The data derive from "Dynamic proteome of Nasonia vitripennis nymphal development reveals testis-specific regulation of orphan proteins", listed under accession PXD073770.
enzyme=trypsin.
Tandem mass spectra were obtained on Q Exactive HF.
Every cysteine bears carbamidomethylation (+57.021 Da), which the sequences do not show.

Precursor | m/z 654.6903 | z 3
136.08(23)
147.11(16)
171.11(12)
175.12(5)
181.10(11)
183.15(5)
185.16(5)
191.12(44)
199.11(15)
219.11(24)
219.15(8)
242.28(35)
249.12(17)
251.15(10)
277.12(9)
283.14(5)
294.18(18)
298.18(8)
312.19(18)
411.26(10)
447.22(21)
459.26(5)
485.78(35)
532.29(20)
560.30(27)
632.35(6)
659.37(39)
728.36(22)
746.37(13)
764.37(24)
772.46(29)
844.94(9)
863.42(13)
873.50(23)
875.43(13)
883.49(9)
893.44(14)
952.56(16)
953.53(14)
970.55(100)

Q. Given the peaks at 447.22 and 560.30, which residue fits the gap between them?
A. Gap of 113.08 observed, consistent with residue mass 113.08 for leucine or isoleucine (L/I).

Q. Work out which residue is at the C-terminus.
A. Lysine [K].

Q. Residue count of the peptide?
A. Peptide length = 18 residues.

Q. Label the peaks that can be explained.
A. y1 +K (147.11), y4 +NGE (447.22), y5 +I (560.30), y6 +V (659.37), y7 +I (772.46), y8 +T (873.50), y9 +P (970.55), y9++ (485.78), b2 +AF (219.11), b7 (746.37), b8 +F (893.44), y9-NH3 (953.53), b7-H2O (728.36), b8-H2O (875.43), a2 (191.12), PT-CO internal (171.11), PT-H2O internal (181.10), PT internal (199.11), TF internal (249.12), FE internal (277.12), PLT-H2O internal (294.18), SPL internal (298.18), PLT internal (312.19), VPTI internal (411.26), PLTF internal (459.26)

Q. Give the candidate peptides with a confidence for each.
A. {"AFESPLTFVPTIVINGEK": "firm, 99%"}

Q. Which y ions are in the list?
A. y1, y4, y5, y6, y7, y8 and y9.